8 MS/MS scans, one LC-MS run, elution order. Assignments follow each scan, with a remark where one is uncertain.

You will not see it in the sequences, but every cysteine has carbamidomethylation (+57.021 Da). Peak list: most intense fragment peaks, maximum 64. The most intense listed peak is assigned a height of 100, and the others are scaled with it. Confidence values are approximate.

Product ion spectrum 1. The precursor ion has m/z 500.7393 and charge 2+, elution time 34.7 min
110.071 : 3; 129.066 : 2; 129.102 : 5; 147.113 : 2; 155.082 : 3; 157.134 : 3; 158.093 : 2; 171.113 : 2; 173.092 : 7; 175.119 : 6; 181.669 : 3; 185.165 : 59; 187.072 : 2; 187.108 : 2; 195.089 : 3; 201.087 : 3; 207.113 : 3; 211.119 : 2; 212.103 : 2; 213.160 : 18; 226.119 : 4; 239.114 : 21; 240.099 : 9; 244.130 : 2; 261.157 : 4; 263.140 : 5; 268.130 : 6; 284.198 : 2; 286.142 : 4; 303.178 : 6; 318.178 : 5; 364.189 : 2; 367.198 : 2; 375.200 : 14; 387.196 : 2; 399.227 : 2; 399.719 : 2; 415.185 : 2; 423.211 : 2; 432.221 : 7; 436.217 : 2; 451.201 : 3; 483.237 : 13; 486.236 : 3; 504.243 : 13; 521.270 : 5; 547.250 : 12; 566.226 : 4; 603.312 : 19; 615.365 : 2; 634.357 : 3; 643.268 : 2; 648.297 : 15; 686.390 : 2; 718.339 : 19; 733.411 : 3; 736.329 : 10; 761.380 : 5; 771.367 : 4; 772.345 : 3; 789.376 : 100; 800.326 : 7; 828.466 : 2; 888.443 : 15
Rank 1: no reliable match
Observed mass: 999.464 Da
Several fragments fit a peptide of similar m/z: LVADVEGGNK, charge 2, m/z 501.27; its peaks: 147.113 = y1, 213.160 = b2, 261.157 = y2, 284.198 = b3, 318.178 = y3, 375.200 = y4, 399.227 = b4, 504.243 = y5, 603.312 = y6, 718.339 = y7, 789.376 = y8, 888.443 = y9

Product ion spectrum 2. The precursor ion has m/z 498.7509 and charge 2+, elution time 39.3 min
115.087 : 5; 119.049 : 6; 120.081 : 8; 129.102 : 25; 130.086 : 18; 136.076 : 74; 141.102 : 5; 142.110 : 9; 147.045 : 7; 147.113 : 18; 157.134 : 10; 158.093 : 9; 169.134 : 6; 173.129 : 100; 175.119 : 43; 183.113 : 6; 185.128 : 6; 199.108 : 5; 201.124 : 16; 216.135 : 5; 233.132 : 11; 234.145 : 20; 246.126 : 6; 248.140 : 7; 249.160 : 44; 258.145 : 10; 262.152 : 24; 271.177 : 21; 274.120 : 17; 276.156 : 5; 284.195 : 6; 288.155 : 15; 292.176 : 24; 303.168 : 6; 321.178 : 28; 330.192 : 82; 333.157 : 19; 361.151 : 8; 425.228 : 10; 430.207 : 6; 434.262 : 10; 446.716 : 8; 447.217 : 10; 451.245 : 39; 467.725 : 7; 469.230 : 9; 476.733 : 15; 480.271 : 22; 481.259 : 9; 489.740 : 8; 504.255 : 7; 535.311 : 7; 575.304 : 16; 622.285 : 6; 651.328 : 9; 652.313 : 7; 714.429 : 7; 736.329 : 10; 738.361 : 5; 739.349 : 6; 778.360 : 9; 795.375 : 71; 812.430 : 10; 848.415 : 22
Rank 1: not identified
Observed mass: 995.487 Da

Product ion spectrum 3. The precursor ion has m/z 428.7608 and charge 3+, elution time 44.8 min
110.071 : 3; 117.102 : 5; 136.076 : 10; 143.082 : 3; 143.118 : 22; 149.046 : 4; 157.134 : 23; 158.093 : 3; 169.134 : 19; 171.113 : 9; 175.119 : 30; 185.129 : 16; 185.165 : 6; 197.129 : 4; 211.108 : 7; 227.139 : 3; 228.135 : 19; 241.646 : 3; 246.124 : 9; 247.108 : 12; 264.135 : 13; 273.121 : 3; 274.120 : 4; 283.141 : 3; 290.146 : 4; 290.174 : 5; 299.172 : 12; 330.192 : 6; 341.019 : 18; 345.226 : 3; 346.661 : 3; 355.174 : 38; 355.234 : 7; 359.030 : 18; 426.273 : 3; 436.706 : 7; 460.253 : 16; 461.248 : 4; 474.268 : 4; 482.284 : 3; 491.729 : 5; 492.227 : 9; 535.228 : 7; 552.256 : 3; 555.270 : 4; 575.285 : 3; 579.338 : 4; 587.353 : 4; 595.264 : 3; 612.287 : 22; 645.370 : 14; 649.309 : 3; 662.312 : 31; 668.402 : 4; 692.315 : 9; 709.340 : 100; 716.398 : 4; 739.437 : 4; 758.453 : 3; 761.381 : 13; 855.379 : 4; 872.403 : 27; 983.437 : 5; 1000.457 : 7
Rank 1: unknown
Observed mass: 1283.261 Da

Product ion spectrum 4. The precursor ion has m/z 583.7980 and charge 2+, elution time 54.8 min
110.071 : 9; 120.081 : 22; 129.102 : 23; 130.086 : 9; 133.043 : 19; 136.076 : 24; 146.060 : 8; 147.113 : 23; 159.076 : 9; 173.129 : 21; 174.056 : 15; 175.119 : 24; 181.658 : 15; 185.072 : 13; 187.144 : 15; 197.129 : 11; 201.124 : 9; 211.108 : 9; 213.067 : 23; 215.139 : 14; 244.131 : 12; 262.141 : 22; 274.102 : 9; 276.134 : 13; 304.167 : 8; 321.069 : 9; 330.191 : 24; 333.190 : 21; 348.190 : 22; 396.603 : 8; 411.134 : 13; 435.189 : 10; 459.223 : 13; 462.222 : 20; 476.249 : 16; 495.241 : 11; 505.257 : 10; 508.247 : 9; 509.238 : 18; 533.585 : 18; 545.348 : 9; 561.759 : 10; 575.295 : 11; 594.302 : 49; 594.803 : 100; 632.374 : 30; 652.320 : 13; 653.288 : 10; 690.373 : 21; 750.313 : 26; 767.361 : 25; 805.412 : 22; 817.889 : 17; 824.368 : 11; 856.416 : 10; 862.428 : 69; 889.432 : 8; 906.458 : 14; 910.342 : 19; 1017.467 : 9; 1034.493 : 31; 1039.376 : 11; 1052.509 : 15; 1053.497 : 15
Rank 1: unidentified
Observed mass: 1165.581 Da

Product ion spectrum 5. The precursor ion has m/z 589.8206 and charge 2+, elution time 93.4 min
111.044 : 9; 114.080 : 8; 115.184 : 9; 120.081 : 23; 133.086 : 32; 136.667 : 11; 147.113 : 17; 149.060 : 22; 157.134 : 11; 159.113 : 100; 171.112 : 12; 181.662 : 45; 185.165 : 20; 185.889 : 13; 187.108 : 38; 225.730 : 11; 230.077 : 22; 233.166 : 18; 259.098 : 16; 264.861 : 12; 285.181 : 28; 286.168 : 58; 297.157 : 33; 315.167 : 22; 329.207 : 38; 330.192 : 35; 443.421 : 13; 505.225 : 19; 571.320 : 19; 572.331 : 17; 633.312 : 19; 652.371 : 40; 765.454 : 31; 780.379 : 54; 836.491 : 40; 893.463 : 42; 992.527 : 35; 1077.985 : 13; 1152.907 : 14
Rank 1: no peptide assigned
Observed mass: 1177.627 Da

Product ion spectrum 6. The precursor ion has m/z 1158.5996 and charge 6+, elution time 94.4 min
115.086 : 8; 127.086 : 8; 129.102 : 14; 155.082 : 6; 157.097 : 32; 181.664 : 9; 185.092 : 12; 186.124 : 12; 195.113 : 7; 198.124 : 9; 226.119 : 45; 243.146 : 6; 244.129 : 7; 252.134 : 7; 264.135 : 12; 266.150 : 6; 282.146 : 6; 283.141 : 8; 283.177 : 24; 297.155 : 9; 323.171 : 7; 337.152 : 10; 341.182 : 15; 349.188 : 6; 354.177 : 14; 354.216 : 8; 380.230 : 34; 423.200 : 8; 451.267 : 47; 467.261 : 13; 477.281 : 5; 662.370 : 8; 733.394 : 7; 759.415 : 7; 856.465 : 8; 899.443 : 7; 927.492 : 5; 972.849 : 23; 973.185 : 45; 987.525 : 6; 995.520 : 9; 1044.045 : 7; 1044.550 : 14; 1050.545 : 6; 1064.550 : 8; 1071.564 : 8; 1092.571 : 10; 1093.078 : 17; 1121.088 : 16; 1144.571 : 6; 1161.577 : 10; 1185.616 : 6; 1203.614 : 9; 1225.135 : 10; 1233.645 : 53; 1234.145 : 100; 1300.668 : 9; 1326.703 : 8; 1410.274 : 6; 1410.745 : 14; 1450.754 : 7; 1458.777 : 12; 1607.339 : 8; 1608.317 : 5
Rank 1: no confident match
Observed mass: 6945.554 Da

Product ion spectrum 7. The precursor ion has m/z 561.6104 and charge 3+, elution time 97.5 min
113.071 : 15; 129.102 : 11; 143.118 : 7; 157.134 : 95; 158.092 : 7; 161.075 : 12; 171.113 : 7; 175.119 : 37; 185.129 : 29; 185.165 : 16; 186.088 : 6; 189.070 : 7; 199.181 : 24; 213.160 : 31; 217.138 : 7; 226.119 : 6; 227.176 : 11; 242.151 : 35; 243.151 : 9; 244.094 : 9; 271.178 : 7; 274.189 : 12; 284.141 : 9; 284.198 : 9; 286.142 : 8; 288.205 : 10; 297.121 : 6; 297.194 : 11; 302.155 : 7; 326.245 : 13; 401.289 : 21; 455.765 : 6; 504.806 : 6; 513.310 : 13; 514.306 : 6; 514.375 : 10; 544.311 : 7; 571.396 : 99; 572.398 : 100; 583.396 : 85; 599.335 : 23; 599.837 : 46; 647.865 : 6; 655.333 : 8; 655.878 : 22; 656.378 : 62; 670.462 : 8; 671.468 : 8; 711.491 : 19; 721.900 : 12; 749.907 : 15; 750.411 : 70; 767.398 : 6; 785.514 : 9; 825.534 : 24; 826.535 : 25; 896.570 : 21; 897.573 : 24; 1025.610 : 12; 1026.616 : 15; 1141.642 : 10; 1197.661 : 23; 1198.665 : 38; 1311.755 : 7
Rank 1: unidentified
Observed mass: 1681.809 Da
Several fragments fit a peptide of similar m/z: ALGMLGDEANKPLVVR, charge 3, m/z 561.65; its peaks: 175.119 = y1, 185.129 = b2, 242.151 = b3, 274.189 = y2, 583.396 = y5, 711.491 = y6, 825.534 = y7, 896.570 = y8, 1025.610 = y9, 1197.661 = y11

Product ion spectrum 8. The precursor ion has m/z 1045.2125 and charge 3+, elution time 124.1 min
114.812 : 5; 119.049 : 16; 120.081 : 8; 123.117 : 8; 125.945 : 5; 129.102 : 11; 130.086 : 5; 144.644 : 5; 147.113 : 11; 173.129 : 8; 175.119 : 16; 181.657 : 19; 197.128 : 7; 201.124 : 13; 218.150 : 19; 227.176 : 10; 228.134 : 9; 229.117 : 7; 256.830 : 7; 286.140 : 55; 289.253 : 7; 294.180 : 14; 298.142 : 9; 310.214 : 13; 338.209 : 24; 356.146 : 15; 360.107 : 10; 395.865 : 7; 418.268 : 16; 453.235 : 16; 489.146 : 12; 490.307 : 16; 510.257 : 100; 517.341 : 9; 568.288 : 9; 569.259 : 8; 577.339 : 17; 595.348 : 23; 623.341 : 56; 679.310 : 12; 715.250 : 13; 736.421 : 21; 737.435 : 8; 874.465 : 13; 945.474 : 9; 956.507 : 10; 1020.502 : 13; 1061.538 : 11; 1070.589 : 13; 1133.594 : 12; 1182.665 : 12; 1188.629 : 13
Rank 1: [Gln->pyro-Glu]-QLLDGLLLVSGNDAANTLAHM[Oxidation]LGGQDVTVAK
Posterior probability: 90%
Precursor mass error: +1.0 ppm
Observed mass: 3132.616 Da
Peak identities: 129.102 = y1-H2O, 130.086 = y1-NH3, 147.113 = y1, 197.128 = a2, 201.124 = y2-NH3, 218.150 = y2, 227.176 = int LL, 228.134 = int LGG, 229.117 = int LD, 286.140 = int LDG, 310.214 = a3, 338.209 = b3, 418.268 = y4, 453.235 = b4, 510.257 = b5, 517.341 = y5, 595.348 = a6, 623.341 = b6, 736.421 = b7, 874.465 = y9, 1070.589 = y11-CH4SO

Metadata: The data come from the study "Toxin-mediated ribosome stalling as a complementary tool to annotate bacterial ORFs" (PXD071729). Sample source (organism): Mycobacterium tuberculosis H37Rv. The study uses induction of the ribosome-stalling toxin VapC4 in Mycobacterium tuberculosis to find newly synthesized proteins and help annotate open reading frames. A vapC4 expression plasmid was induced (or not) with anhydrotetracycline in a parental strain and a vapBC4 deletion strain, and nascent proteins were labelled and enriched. The digest was prepared with trypsin. Mass spectrometer: Orbitrap Eclipse.